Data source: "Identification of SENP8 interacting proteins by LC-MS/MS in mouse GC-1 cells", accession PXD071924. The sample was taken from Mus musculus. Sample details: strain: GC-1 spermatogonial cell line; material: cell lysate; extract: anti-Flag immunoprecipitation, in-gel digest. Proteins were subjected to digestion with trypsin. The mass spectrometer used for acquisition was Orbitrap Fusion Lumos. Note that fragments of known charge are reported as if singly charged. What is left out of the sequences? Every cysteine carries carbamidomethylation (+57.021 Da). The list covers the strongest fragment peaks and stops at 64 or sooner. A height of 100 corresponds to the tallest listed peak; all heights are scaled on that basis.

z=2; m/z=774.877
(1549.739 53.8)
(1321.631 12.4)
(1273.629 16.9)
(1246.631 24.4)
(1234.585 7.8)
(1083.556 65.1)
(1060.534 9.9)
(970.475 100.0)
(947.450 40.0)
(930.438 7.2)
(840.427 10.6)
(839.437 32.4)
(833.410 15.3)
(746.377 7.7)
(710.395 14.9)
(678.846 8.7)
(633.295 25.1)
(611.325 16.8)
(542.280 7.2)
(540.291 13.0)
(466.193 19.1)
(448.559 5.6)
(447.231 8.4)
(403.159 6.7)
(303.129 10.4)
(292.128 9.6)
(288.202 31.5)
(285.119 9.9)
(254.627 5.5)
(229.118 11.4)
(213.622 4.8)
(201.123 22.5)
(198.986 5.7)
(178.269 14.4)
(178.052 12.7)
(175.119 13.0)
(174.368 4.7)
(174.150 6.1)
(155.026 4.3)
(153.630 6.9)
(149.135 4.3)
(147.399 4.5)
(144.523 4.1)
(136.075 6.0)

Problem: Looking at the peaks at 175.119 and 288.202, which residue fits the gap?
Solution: Here the gap is 113.083, a match for leucine or isoleucine (L/I) with its residue mass of 113.084.

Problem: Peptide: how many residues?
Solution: The peptide has 13 residues.

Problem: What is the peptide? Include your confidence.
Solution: SSQYLMEVAHDLR [very strong]

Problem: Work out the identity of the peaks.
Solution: 970.48 y8 | 1083.56 y9 | 839.44 y7 | 288.20 y2 | 1246.63 y10 | 201.12 internal EV-CO | 466.19 b4 | 611.33 y5 | 710.40 y6 | 175.12 y1 | 540.29 y4 | 229.12 internal EV | 303.13 b3 | 285.12 b3-H2O | 292.13 internal QY | 678.85 y11-H2O++ | 542.28 y9++ | 136.08 Y immonium

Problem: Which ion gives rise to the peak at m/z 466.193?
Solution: m/z 466.193 is b4: the first 4 residues (SSQY), charge 1+.

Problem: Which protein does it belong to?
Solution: Leucine--tRNA ligase, cytoplasmic (Lars1, Q8BMJ2), residues 900 to 912.

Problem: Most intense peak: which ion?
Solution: The ion observed at m/z 970.475 is y8. It represents the last 8 residues (MEVAHDLR), charge 1+.